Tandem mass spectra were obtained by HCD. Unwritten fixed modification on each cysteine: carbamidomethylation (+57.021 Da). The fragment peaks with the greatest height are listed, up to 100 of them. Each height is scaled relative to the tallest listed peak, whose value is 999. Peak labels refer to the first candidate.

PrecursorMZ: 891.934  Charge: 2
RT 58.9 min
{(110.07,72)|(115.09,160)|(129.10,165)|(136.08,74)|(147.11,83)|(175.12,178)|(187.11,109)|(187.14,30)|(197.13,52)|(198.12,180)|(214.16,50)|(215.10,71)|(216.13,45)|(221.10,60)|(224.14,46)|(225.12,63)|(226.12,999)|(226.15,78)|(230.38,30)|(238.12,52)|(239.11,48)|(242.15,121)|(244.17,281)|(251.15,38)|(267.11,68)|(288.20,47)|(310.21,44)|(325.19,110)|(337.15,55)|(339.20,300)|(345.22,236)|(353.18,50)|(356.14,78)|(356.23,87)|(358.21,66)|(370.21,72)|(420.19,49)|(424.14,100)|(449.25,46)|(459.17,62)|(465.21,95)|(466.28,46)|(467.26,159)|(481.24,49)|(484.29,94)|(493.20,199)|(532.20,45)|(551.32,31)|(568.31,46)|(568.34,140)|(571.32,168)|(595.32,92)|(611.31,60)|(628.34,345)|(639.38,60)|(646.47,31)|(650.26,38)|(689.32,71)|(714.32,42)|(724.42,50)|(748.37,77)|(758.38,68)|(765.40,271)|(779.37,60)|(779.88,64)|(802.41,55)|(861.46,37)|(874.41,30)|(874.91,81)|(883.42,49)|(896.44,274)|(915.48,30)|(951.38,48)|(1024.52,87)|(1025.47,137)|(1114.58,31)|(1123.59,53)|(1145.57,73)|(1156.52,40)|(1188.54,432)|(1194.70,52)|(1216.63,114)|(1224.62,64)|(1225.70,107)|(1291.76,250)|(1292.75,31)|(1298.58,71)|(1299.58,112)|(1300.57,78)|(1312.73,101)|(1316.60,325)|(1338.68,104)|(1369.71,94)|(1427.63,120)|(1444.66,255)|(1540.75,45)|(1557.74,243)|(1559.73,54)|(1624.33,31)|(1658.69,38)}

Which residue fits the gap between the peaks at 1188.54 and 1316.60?
A difference of 128.06 is observed; it matches glutamine (Q), residue mass 128.06.

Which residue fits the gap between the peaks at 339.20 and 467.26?
Gap: 128.06 | Match: glutamine (Q) | Residue mass: 128.06

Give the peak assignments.
175.12 [y1 +R]; 288.20 [y2 +L]; 345.22 [y3 +G]; 571.32 [y5 +PE]; 628.34 [y6 +G]; 765.40 [y7 +H]; 896.44 [y8 +M]; 1025.47 [y9 +E]; 1188.54 [y10 +Y]; 1316.60 [y11 +Q]; 1444.66 [y12 +Q]; 1557.74 [y13 +L]; 779.37 [y13^2+]; 226.12 [b2 +PQ]; 339.20 [b3 +L]; 467.26 [b4 +Q]; 595.32 [b5 +Q]; 758.38 [b6 +Y]; 611.31 [y6-NH3]; 748.37 [y7-NH3]; 1298.58 [y11-H2O]; 1299.58 [y11-NH3]; 1427.63 [y12-NH3]; 714.32 [y12-NH3^2+]; 449.25 [b4-H2O]; 198.12 [a2]; 883.42 [parent-NH3^2+]; 214.16 [internal QL-CO]; 242.15 [internal QL]; 370.21 [internal QLQ]; 420.19 [internal QQY]; 110.07 [H immonium]; 136.08 [Y immonium]; 779.88 [y13^2+ isotope]

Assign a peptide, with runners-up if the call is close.
PQLQQYEMHGPEGLR
Estimated probability: 99%
Next best: none close

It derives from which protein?
Alpha-2-macroglobulin (A2M, P01023), residues 690 to 704.

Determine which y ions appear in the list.
y1, y2, y3, y5, y6, y7, y8, y9, y10, y11, y12 and y13.

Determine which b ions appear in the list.
b2, b3, b4, b5 and b6.

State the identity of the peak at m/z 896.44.
The peak at m/z 896.44 is assigned to y8, which represents the last 8 residues (MHGPEGLR), charge 1+.